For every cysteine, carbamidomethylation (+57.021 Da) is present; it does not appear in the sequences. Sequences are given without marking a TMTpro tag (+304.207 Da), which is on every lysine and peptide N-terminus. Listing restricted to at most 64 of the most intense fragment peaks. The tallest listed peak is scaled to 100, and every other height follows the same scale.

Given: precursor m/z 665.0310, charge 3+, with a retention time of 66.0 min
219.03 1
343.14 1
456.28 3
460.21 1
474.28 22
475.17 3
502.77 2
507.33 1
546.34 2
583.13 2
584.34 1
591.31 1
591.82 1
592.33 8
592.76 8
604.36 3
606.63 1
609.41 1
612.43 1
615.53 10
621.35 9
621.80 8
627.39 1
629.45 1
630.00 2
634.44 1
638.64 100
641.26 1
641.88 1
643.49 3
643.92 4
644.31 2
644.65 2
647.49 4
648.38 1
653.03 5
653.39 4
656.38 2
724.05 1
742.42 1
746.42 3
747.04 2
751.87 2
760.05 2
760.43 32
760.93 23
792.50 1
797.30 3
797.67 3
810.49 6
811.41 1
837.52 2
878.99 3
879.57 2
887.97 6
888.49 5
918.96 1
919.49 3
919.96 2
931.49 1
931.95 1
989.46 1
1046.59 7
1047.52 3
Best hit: AGLTYHGYRPVPGTSL
Confidence: confident
Elemental formula: C85[13C]7H142N22[15N]2O25
Theoretical neutral mass: 1992.0754 Da
Error: -2.1 ppm
Explained intensity: 34%
Cleavages seen: 6 of 15
From protein: O-methyltransferase (KY5_6672c, A0A291QIR9)
Location: 320-335
Species: Streptomyces formicae
Measured neutral mass: 1992.071 Da
Order not fixed by the main ion series: A1-T4, G7-V11, P12-T14
Fragment assignments:
- 456.28: y5-18
- 474.28: y5
- 475.17: y5+i
- 592.33: y11(2+)
- 615.53: b15-18(3+)
- 621.35: b15(3+)
- 647.49: b4
- 648.38: b4+i
- 760.43: b11(2+)
- 810.49: b5
- 811.41: b5+i
- 878.99: b14-18(2+)
- 887.97: b14(2+)
- 1046.59: y10
- 1047.52: y10+i

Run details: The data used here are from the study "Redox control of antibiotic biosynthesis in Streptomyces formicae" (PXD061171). The sample was taken from Streptomyces formicae. Experimental condition: material: whole-cell biomass; medium: SFM agar; time: 5 days growth. Digestion of the proteins employed trypsin. Run on Orbitrap Eclipse, fragmented with CID. MS2 resolution: low (0.5 m/z tolerance).